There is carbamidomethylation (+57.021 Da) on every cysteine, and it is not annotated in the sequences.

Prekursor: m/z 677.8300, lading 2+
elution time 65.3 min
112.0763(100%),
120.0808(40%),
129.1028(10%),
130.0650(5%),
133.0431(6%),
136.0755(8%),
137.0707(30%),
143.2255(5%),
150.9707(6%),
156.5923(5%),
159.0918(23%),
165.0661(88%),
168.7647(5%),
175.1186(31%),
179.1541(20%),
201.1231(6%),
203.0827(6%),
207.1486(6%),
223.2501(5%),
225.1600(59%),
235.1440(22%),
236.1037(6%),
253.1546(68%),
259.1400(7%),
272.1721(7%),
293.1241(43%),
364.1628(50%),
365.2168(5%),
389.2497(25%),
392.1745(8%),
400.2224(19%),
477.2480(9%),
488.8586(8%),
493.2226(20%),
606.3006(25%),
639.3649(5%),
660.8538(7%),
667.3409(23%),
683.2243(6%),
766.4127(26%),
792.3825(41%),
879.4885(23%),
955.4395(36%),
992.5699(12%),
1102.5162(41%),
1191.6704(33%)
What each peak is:
y1 +R: 175.1186
y3 +GC: 392.1745
y4 +T: 493.2226
y5 +L: 606.3006
y6 +W: 792.3825
y7 +Y: 955.4395
y8 +F: 1102.5162
b2 +[+42.0106]-PL: 253.1546
b3 +F: 400.2224
b2-H2O: 235.1440
a1: 112.0763
a2: 225.1600
imm. F: 120.0808
imm. C(cam): 133.0431
imm. Y: 136.0755
imm. W: 159.0918
Peptide call: [+42.0106]-PLFYWLTGCR, probability 0.90
Modifications: acetylation on the N-terminus; Molecular formula: C65H91N15O15S; Calculated monoisotopic mass: 1353.6540 Da; Intensity explained: 53%; Bonds covered: 7 of 9; Protein match: Lysozyme-like protein 6 (LYZL6, O75951); Observed mass: 1353.645 Da; Residues whose order the peaks leave open: P1-L2, G8-C9

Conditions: organism=Homo sapiens. Digestion was done with trypsin. Precursor fragmentation: HCD.